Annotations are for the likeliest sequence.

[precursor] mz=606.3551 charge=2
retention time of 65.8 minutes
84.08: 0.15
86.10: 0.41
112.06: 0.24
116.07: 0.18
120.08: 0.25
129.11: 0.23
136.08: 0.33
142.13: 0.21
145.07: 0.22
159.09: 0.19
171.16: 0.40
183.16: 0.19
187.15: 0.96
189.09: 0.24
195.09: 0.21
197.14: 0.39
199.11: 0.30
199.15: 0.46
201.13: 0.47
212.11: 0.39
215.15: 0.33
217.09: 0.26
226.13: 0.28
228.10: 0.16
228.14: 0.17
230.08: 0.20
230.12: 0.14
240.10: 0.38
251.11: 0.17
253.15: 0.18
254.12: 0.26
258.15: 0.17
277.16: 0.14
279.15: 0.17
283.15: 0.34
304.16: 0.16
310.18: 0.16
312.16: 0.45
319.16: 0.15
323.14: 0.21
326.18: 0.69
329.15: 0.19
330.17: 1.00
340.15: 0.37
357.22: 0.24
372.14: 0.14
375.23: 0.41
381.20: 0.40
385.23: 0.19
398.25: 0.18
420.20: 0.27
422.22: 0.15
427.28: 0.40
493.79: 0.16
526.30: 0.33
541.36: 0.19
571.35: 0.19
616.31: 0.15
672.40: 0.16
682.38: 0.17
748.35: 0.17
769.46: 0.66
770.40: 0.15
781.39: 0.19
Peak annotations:
ion	m/z
imm. K-NH3	84.08
a1	86.10
a2	187.15
b3-H2O	312.16
int. DLP	326.18
b3	330.17
y3-H2O	357.22
y3	375.23
y7(2+)	385.23
y5	571.35
y6	672.40
y7	769.46
Sequences that fit:
1) LTDLPTPVEVK	secure, 99%
Mods: none
Chemical formula: C55H94N12O18
Matched intensity: 31%
Bond coverage: 5 of 10
Observed mass: 1210.696 Da
Stretches of unproven order: L1-D3, P7-V8, E9-K11

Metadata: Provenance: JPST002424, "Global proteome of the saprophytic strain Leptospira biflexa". Sample details: organism: Leptospira biflexa; strain: serovar Patoc strain Patoc 1 (Paris); fraction: gel section 9. The protease here was trypsin. The mass spectrometer was Q Exactive.